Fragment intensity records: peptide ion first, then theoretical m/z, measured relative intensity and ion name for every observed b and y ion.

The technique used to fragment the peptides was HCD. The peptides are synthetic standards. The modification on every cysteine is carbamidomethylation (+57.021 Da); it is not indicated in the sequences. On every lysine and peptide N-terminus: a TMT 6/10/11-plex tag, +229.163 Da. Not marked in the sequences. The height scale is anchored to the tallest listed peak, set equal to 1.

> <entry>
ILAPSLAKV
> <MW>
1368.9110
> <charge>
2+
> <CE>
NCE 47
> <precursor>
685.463
Mass;RelativeIntensity;annotation
343.2543;1.000;b(1)
456.3383;0.730;b(2)
475.3441;0.190;y(2)
527.3754;0.350;b(3)
546.3813;0.170;y(3)
624.4282;0.010;b(4)
659.4653;0.070;y(4)
711.4603;0.070;b(5)
746.4974;0.050;y(5)
824.5443;0.030;b(6)
843.5501;0.210;y(6)
895.5814;0.020;b(7)
914.5872;0.050;y(7)
1027.6713;0.020;y(8)

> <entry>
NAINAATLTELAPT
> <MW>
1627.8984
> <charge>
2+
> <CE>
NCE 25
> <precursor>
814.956
Mass;RelativeIntensity;annotation
217.1183;1.000;y(2)
288.1554;0.110;y(3)
528.3343;0.040;b(3)
642.3773;0.020;b(4)
713.4144;0.040;b(5)
784.4515;0.120;b(6)
885.4991;0.100;b(7)
998.5832;0.110;b(8)
1099.6309;0.040;b(9)
1228.6735;0.080;b(10)
1341.7576;0.140;b(11)
1412.7947;0.430;b(12)

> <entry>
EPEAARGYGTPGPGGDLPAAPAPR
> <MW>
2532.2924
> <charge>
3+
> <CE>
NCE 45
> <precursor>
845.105
Mass;RelativeIntensity;annotation
172.1080;0.021;y(3)²⁺
175.1190;0.242;y(1)
256.1530;0.074;y(5)²⁺
272.1717;0.232;y(2)
343.2088;0.032;y(3)
359.2128;0.695;b(1)
440.2616;0.358;y(4)
442.2454;0.063;b(6)²⁺
456.2656;0.053;b(2)
511.2987;0.168;y(5)
559.8013;0.021;y(12)²⁺
580.7985;0.042;b(9)²⁺
582.3358;0.095;y(6)
585.3082;0.263;b(3)
631.3223;0.105;b(10)²⁺
656.3453;0.274;b(4)
679.3886;0.589;y(7)
708.3595;0.179;b(12)²⁺
727.3824;0.137;b(5)
792.4727;1.000;y(8)
871.4208;0.663;b(16)²⁺
907.4996;0.063;y(9)
927.9628;0.074;b(17)²⁺
964.5211;0.074;y(10)
975.0031;0.032;y(21)²⁺
976.4892;0.032;b(18)²⁺
1012.0078;0.032;b(19)²⁺
1021.5425;0.126;y(11)
1088.0507;0.063;y(23)²⁺
1103.5682;0.021;b(8)
1118.5953;0.137;y(12)
1175.6167;0.137;y(13)
1272.6696;0.305;y(14)
1430.7386;0.032;y(16)
1650.8235;0.032;y(18)